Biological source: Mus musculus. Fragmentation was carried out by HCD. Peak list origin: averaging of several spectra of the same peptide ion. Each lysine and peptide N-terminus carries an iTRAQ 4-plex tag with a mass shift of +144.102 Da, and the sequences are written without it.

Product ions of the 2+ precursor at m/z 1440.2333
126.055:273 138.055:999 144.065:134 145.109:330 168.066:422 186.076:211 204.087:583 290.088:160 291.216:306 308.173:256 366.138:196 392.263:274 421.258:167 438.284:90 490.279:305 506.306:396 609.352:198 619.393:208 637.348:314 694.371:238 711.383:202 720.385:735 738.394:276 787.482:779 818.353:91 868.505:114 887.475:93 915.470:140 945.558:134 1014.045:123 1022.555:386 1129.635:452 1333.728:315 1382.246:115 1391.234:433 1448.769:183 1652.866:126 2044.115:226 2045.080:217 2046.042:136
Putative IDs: {"YLS(ph)FTPPEKDGFPSGTPALNTK": 0.90, "YLSFT(ph)PPEKDGFPSGTPALNTK": 0.10}
The peaks do not settle the modification site.
Mods: phosphorylation on S3 | Calculated mass: 2878.4519 Da | Share of listed intensity explained: 55% | Cleavages seen: 12 of 21 | Protein: Serine/threonine-protein kinase PAK 2 (Pak2, Q8CIN4) | Species: Mus musculus | Residues whose order the peaks leave open: S3-T5, P6-K9, G11-F12, P13-S14, G15-T16, P17-A18
Peak annotations (best match): y1 291.22, y2 392.26, y3 506.31, y4 619.39, y6 787.48, y8 945.56, y10 1129.64, y12 1333.73, y13 1448.77, y17 2044.12, y17 2+ 1022.56, b1 308.17, b2 421.26, y17-NH3 2+ 1014.05, b3-H3PO4 490.28, b4-H3PO4 637.35, b5-H3PO4 738.39, b12-H3PO4 1652.87, prec-H3PO4 2+ 1391.23, int(PPEKD) 711.38, cleaved tag 145.11